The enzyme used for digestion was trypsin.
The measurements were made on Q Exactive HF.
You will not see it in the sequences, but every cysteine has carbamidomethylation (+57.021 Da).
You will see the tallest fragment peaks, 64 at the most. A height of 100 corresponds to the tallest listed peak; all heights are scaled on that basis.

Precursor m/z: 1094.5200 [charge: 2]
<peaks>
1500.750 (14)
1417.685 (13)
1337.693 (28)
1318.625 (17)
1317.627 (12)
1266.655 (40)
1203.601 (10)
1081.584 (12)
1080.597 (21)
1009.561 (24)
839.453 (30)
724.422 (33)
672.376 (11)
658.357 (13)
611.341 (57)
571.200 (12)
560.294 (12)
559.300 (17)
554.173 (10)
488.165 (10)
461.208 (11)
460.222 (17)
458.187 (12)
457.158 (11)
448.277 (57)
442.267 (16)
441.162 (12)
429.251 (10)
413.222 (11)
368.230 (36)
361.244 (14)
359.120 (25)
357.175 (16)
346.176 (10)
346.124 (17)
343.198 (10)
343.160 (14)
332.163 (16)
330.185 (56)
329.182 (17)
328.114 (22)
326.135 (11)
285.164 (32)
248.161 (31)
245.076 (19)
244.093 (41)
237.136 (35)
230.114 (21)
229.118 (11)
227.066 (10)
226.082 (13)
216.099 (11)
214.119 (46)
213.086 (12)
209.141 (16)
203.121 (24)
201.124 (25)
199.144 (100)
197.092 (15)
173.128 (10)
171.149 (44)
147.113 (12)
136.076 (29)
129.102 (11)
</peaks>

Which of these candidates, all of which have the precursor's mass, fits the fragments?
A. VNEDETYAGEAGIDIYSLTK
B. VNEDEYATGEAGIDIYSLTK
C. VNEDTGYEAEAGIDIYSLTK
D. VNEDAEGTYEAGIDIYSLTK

Option A: VNEDETYAGEAGIDIYSLTK. b and y ion matches: 15 for A, 13 for B, 12 for C and 12 for D.

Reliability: 99%
Ion assignments: 147.113 y1 +K | 248.161 y2 +T | 361.244 y3 +L | 448.277 y4 +S | 611.341 y5 +Y | 724.422 y6 +I | 839.453 y7 +D | 1009.561 y9 +GI | 1080.597 y10 +A | 1266.655 y12 +GE | 1337.693 y13 +A | 1500.750 y14 +Y | 214.119 b2 +VN | 343.160 b3 +E | 458.187 b4 +D | 129.102 y1-H2O | 197.092 b2-NH3 | 326.135 b3-NH3 | 441.162 b4-NH3 | 328.114 int(DET-H2O) | 346.124 int(DET) | 357.175 int(AGID) | 359.120 int(NED) | 488.165 int(NEDE) | 136.076 imm. Y
Likely interfering peptide: VVMVTGALVDSGTTNTSSVHVL (2+), giving 199.144 b2 | 330.185 b3 | 368.230 y3 | 429.251 b4 | 658.357 b7 | 1317.627 y13